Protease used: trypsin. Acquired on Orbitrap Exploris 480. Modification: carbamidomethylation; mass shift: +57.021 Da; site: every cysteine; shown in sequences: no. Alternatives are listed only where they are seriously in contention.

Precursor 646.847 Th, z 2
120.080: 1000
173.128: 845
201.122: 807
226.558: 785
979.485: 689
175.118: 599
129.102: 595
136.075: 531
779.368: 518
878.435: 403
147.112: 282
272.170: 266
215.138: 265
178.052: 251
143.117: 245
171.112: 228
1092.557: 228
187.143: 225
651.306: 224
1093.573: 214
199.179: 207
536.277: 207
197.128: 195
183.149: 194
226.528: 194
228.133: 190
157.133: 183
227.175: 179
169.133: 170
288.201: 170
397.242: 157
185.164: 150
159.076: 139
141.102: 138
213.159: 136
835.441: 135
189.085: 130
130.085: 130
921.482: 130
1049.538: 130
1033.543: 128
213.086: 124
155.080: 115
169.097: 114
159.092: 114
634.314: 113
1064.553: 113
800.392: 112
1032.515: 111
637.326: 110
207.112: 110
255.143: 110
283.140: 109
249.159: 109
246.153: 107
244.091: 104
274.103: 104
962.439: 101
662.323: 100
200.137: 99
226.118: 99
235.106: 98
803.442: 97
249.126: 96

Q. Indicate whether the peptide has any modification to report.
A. No, none.

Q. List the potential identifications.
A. SLLTVQDYTPR [0.99]

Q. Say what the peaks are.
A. 136.075 -> Imm-Y, 173.128 -> a2, 175.118 -> y1, 201.122 -> b2, 255.143 -> y2-NH3, 272.170 -> y2, 397.242 -> b4-H2O, 536.277 -> y4, 651.306 -> y5, 779.368 -> y6, 878.435 -> y7, 962.439 -> y8-NH3, 979.485 -> y8, 1092.557 -> y9